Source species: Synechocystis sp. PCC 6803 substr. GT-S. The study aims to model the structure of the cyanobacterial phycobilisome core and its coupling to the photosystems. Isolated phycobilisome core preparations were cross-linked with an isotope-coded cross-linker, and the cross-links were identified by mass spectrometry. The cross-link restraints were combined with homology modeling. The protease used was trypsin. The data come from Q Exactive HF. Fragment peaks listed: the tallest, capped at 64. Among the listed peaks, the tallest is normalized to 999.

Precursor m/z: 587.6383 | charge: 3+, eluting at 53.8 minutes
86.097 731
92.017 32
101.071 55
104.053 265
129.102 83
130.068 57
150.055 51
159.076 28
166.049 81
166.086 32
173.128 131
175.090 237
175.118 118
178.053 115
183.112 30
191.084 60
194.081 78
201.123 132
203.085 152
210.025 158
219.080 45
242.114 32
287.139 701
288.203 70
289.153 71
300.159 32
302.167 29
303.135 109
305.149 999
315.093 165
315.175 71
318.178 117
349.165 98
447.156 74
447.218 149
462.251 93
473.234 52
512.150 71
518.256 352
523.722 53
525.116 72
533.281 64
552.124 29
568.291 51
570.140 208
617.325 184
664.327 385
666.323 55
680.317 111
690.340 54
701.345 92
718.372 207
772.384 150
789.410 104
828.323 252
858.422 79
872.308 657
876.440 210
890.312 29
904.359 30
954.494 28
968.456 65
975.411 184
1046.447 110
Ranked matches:
- LSGSQLDALSATVAEGNK | 0.99
Mods: none; Monoisotopic mass: 1759.8952 Da; Share of listed intensity explained: 30%; Bonds covered: 11 of 17; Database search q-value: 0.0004; Species: Synechocystis sp.; Precursor neutral mass: 1759.893 Da; Termini: one end was not made by the enzyme; Stretches of unproven order: L1-S2, G3-Q5, L6-D7, G16-K18
Annotation: 86.097 [immonium L/I], 101.071 [immonium Q], 129.102 [y1-H2O], 173.128 [a2], 183.112 [b2-H2O], 201.123 [b2], 300.159 [y6-H2O++], 318.178 [y3], 447.218 [y4], 473.234 [b5], 518.256 [y5], 617.325 [y6], 701.345 [b7], 718.372 [y7], 772.384 [b8], 789.410 [y8], 876.440 [y9], 954.494 [b10-H2O]